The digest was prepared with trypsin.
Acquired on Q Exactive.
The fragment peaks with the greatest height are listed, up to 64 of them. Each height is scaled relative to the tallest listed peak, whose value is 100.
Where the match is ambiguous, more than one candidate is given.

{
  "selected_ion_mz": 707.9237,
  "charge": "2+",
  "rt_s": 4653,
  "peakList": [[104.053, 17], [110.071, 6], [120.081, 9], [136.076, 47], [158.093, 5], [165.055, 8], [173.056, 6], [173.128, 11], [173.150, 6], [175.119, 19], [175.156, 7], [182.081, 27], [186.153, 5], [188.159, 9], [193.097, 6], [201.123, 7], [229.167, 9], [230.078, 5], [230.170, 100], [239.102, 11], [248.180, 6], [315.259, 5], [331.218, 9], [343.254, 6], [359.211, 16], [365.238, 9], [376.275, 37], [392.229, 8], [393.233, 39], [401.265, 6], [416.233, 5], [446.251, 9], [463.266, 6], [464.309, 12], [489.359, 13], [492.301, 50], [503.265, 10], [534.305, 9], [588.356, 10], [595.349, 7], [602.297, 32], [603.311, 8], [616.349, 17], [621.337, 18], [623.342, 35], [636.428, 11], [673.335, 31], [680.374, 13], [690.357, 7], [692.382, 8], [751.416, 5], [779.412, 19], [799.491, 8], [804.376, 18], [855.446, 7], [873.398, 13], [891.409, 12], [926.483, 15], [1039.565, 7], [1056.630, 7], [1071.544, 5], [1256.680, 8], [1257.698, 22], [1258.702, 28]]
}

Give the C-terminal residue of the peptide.
Lysine, K.

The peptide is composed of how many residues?
8 residues.

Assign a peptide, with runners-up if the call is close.
[TMT6plex]-ESGLYFIK[TMT6plex] [confident]

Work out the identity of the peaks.
| m/z | ion |
|---|---|
| 120.081 | immonium F |
| 136.076 | immonium Y |
| 230.170 | cleaved tag |
| 331.218 | a1 |
| 359.211 | b1 |
| 376.275 | y1 |
| 489.359 | y2 |
| 503.265 | b3 |
| 588.356 | a4 |
| 616.349 | b4 |
| 636.428 | y3 |
| 751.416 | a5 |
| 779.412 | b5 |
| 799.491 | y4 |
| 926.483 | b6 |
| 1039.565 | b7 |
| 1056.630 | y7 |

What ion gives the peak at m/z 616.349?
That peak, m/z 616.349, is b4: the first 4 residues (ESGL), charge 1+.